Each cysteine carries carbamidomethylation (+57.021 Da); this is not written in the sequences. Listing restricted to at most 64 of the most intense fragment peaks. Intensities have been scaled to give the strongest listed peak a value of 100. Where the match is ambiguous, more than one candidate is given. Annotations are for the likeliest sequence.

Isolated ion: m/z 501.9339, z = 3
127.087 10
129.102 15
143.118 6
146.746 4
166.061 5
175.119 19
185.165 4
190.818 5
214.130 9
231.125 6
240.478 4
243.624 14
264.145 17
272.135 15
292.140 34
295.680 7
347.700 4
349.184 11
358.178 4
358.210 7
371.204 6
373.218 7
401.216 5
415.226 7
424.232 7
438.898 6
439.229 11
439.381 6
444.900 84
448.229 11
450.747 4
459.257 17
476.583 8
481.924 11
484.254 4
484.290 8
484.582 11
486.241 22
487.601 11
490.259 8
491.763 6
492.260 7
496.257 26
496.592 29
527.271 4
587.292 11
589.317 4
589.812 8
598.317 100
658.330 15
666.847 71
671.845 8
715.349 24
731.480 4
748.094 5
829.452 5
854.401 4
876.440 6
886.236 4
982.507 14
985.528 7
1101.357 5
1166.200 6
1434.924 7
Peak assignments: 175.12 [y1 +R], 349.18 [y3 +SS], 486.24 [y4 +H], 243.62 [y4²⁺], 587.29 [y5 +T], 658.33 [y6 +A], 715.35 [y7 +G], 358.18 [y7²⁺], 982.51 [y10 +PGI], 491.76 [y10²⁺], 598.32 [y12²⁺ +GR], 666.85 [y13²⁺ +H], 444.90 [y13³⁺], 459.26 [b9²⁺], 589.32 [y12-H2O²⁺], 589.81 [y12-NH3²⁺], 292.14 [b2-NH3], 829.45 [b8-NH3], 415.23 [b8-NH3²⁺], 450.75 [b9-NH3²⁺], 496.26 [prec-NH3³⁺], 214.13 [internal-GR], 496.59 [prec-NH3³⁺ M+1]
Call: [+43.0058]-KHGRPGIGATHSSR
Chance of being right: 99%
Intensity explained: 64%; Backbone bonds with an ion: 9 of 13; Precursor neutral mass: 1502.780 Da; Order taken from the database: G3-R4, P5-I7

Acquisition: This one is from Homo sapiens. Sample conditions: clinical group: histologically normal; time: adult; material: monocytes; extract: basic reversed-phase peptide fractionation; method: basic reversed-phase fractionation, LTQ Orbitrap Elite; fraction: 19. Peptides were fragmented with HCD.